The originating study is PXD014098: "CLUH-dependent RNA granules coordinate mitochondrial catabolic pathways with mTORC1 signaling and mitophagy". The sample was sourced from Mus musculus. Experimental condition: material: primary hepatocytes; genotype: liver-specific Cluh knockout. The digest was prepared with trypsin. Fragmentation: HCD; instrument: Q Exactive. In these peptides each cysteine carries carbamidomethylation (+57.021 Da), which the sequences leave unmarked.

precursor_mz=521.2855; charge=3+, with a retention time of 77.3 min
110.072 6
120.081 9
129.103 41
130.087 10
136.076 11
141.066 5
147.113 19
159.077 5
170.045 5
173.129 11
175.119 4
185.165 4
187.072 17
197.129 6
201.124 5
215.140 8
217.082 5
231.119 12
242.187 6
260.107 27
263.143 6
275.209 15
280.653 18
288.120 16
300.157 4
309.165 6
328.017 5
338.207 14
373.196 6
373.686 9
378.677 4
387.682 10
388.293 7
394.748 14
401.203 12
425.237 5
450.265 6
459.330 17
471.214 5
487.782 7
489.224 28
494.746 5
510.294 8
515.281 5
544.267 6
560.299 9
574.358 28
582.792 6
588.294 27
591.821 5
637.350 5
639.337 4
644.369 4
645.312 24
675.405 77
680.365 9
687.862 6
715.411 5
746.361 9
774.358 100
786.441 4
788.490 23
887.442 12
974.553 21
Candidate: ARCTVGEITDALKK
How sure: firm, 99%
Formula: C65H116N20O22S
Mass error: +3.4 ppm
Protein's organism: Mus musculus
Precursor neutral mass: 1560.835 Da
Identified fragments:
y1-18: 129.103
y1-17: 130.087
y1: 147.113
internal GE-28: 159.077
internal TV-28: 173.129
internal GE: 187.072
internal IT-18: 197.129
internal TV: 201.124
internal IT: 215.140
internal TD: 217.082
internal LK: 242.187
y2: 275.209
internal TDA: 288.120
internal GEI: 300.157
y6^2: 338.207
b7-18^2: 378.677
b7^2: 387.682
y3: 388.293
y7^2: 394.748
internal GEIT: 401.203
y8-18^2: 450.265
y4: 459.330
b4-18: 471.214
y9^2: 487.782
b4: 489.224
b9^2: 494.746
precursor-18^3: 515.281
a5: 560.299
y5: 574.358
b5: 588.294
b6: 645.312
y6: 675.405
a7: 746.361
b7: 774.358
y7: 788.490
b8: 887.442
y9: 974.553